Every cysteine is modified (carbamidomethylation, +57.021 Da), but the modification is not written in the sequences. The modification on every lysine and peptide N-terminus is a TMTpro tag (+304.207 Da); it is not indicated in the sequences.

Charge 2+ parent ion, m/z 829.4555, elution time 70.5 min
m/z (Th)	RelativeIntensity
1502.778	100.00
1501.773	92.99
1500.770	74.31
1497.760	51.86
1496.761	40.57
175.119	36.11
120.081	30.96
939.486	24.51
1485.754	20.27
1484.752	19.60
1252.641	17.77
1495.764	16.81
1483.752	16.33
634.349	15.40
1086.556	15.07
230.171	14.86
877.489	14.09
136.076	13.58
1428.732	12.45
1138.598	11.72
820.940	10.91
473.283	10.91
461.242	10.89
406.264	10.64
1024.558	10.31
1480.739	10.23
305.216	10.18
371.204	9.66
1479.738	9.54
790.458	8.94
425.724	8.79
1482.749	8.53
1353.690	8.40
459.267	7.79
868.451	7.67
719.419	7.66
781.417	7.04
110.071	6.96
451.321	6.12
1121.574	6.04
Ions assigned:
175.119	y1
459.267	y4
719.419	y6
790.458	y7
877.489	y8
1024.558	y9
1138.598	y10
1252.641	y11
406.264	b1
634.349	b3
781.417	b4
868.451	b5
939.486	b6
1086.556	b7
371.204	y3-NH3
1121.574	y10-NH3
820.940	parent-NH3++
120.081	immonium F
305.216	cleaved tag
Putative peptide: TNNFSAFLANVR
Conf.: 99%
Chemical formula: C68[13C]7H117N19[15N]2O21
Share of listed intensity explained: 32%
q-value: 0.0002
From protein: Kinetochore protein Spc25 (SPC25, Q9HBM1)
Protein positions: 204-215
Measured neutral mass: 1656.896 Da
Stretches of unproven order: A9-V11

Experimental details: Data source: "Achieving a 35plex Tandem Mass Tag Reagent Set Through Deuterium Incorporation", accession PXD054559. Origin (species): Homo sapiens. Sample details: material: cells. The protein sample was treated with trypsin for digestion. Peptides were fragmented with HCD.